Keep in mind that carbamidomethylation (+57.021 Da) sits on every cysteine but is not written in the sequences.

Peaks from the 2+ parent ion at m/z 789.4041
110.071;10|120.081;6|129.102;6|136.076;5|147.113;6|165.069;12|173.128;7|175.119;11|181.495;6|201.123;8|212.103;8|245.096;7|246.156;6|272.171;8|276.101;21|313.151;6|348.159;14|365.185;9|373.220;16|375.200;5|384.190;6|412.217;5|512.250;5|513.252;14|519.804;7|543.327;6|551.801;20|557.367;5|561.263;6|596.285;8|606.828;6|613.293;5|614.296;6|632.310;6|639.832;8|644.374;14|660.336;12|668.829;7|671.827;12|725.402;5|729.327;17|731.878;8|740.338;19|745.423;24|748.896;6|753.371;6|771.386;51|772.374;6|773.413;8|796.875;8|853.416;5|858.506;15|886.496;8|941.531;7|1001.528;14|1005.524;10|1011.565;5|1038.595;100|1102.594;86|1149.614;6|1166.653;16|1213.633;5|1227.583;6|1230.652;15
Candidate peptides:
1) SLM(+15.99)QPM(+15.99)LTTGITPR | 99%
Modifications: oxidation on M3 and oxidation on M6 | Molecular formula: C66H116N18O22S2 | Calculated monoisotopic mass: 1576.7953 Da | Matched intensity: 49% | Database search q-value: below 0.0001 | Protein match: Uncharacterized protein (TGME49_225690, S8G5U5) | Organism: Toxoplasma gondii
What each peak is: 173.128 (a2), 175.119 (y1), 201.123 (b2), 272.171 (y2), 348.159 (b3), 373.220 (y3), 412.217 (b4-CH4SO), 519.804 (y10-CH4SO^2+), 543.327 (y5), 551.801 (y10^2+), 606.828 (y11-H2O^2+), 644.374 (y6), 745.423 (y7), 858.506 (y8), 1038.595 (y10-CH4SO), 1102.594 (y10), 1166.653 (y11-CH4SO), 1213.633 (y11-NH3), 1230.652 (y11)

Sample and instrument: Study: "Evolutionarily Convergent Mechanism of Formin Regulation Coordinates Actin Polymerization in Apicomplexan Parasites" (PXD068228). Organism of origin: Toxoplasma gondii ME49. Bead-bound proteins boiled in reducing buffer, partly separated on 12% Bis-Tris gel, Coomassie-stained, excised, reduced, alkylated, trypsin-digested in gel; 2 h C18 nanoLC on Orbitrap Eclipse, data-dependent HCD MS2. Protease used: trypsin. Spectrometer: Orbitrap Eclipse.